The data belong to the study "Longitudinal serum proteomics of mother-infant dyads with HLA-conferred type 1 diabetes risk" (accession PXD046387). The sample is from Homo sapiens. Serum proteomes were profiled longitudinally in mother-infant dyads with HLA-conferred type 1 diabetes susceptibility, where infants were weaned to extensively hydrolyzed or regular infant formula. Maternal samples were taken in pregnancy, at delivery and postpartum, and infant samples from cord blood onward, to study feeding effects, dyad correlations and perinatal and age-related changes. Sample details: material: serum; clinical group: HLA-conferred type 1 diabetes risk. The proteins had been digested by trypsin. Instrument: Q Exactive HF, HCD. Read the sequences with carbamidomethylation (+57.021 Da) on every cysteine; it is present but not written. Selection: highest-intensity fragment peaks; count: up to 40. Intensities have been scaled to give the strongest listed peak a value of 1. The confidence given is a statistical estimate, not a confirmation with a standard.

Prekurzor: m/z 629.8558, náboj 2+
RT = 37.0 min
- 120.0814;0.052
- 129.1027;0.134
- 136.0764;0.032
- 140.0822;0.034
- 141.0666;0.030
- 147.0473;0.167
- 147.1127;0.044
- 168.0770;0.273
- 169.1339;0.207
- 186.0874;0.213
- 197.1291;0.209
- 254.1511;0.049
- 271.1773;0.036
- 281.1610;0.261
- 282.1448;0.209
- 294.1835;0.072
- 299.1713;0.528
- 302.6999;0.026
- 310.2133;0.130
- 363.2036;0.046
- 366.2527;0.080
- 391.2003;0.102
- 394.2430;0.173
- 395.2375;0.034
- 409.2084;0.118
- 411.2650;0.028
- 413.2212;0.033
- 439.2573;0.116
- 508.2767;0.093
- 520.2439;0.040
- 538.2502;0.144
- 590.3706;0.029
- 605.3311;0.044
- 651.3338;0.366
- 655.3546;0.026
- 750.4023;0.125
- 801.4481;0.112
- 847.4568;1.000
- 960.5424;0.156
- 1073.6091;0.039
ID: QGLLPVLES[+27.9949]FK (prob. 90%)
Molecular formula: C59H95N13O17 | Error: +0.1 ppm | Backbone bonds with an ion: 9 of 10 | Protein: Apolipoprotein A-I (APOA1, P02647) | Location: 240-250 | Taxon: Homo sapiens | Precursor neutral mass: 1257.697 Da
Peaks accounted for:
- 847.4568: y7
- 299.1713: b3
- 651.3338: y5
- 168.0770: b2-H2O
- 281.1610: b3-H2O
- 186.0874: b2
- 197.1291: PV internal
- 282.1448: b3-NH3
- 169.1339: PV-CO internal
- 394.2430: b4-H2O
- 960.5424: y8
- 538.2502: y4
- 129.1027: y1-H2O
- 310.2133: LPV internal
- 750.4023: y6
- 409.2084: y3
- 439.2573: PVLE internal
- 391.2003: y3-H2O
- 294.1835: y2
- 120.0814: F immonium
- 147.1127: y1
- 520.2439: y4-H2O
- 271.1773: a3
- 590.3706: b6-H2O